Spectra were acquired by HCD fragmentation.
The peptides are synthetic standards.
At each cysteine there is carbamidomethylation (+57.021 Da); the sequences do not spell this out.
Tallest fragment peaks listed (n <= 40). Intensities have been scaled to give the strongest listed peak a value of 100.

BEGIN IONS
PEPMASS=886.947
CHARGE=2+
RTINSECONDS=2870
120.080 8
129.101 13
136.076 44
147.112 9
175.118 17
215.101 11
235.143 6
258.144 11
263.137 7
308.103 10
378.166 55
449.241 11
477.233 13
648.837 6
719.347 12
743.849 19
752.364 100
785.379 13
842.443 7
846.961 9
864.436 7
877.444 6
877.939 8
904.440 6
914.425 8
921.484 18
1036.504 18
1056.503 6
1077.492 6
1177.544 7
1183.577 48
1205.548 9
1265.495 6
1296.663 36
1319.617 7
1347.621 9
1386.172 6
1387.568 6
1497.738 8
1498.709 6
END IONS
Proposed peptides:
- VDYVIFDNFRLDEK (confidence 99%)
Modifications: none
Share of listed intensity explained: 55%
Order not shown by the fragments: V1-D2, N8-D12
Fragment assignments: y1 (147.112), y7 (921.484), y8 (1036.504), y9 (1183.577), y10 (1296.663), y10^2+ (648.837), b2 (215.101), b3 (378.166), b4 (477.233), b12 (1497.738), y1-H2O (129.101), y2-H2O (258.144), y7-NH3 (904.440), a4 (449.241), parent-H2O^2+ (877.939), int YV-CO (235.143), int YV (263.137), immonium F (120.080), immonium Y (136.076)